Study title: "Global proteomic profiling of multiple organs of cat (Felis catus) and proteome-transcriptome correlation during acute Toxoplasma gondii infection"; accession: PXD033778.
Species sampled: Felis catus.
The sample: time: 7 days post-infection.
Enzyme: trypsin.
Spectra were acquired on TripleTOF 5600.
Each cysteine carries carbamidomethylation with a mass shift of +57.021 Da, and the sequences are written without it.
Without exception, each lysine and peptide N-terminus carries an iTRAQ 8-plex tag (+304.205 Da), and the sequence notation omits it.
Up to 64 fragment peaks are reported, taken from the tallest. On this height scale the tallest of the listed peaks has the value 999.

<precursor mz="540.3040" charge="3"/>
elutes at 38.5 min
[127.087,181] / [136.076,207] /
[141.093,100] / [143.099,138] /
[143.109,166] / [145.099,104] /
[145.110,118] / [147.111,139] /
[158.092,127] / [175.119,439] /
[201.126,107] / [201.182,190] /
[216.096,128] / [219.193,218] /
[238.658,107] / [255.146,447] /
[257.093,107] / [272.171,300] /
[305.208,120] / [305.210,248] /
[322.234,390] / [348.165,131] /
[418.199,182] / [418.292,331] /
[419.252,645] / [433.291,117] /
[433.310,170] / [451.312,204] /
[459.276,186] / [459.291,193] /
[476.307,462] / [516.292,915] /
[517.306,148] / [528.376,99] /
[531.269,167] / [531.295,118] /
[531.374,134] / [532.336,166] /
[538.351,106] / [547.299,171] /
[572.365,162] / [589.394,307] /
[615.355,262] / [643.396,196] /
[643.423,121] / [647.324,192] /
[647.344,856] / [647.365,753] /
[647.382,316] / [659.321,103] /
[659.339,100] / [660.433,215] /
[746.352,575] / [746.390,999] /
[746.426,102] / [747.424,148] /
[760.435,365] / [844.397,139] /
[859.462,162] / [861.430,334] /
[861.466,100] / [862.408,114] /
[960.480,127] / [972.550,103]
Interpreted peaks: y1-NH3 (158.09), y1 (175.12), cleaved tag (305.21), y3 (418.20), b1 (419.25), y4 (531.30), b2 (532.34), b3 (647.37), y5 (659.34), y6 (746.39), y7 (859.46), y8 (972.55)
Interpretation: NLDLLSQLNER
Confidence: confident
Molecular formula: C62[13C]7H119N20[15N]O23; Precursor error: -5.6 ppm; Cleavages seen: 9 of 10; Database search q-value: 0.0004; Protein: RAB guanine nucleotide exchange factor 1 (RABGEF1, A0ABI7ZZQ8); Species: Felis catus; Neutral mass: 1617.890 Da; Order taken from the database: N9-E10